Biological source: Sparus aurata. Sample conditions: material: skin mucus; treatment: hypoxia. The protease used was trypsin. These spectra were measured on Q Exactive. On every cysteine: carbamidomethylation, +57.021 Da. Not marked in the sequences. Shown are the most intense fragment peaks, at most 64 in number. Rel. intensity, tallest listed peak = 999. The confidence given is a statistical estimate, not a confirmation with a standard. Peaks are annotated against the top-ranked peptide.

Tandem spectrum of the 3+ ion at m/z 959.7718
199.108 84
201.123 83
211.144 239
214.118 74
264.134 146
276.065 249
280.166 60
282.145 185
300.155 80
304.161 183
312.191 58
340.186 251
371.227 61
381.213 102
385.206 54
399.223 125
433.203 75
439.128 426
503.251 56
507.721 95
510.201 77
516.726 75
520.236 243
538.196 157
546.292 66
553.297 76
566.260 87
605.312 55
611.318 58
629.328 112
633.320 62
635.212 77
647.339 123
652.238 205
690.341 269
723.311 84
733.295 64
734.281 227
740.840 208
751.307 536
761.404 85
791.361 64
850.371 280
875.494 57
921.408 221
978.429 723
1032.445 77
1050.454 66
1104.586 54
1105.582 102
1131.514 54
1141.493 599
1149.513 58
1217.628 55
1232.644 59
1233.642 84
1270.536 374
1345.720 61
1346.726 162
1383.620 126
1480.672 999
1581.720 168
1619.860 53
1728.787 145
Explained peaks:
internal-PT	199.108
internal-TV	201.123
internal-PL	211.144
internal-VN	214.118
b_2	276.065
internal-PTT-H2O	282.145
internal-PTT	300.155
y_2	304.161
internal-TPL	312.191
internal-PLE	340.186
internal-VPTT	399.223
y_3	433.203
b_3	439.128
internal-PLEY	503.251
a_4	510.201
y_4	520.236
b_4	538.196
internal-PTTVF	546.292
y_5	633.320
b_5-NH3	635.212
internal-PTTVFT	647.339
b_5	652.238
y_6	690.341
a_6	723.311
b_6-H2O	733.295
b_6-NH3	734.281
y_13(2+)	740.840
b_6	751.307
y_14(2+)	791.361
y_7	850.371
y_8	921.408
y_9	978.429
b_9-H2O	1032.445
b_9	1050.454
b_10-H2O	1131.514
y_10	1141.493
b_10	1149.513
y_11	1270.536
y_12	1383.620
y_13	1480.672
y_14	1581.720
y_15	1728.787
Assignment: CDYVNVPTTVFTPLEYGACGLSEER (prob. 99%)
Modifications: only the fixed ones; Share of listed intensity explained: 83%; Protein's organism: Sparus aurata; Stretches of unproven order: C1-D2, P7-T9, E24-R25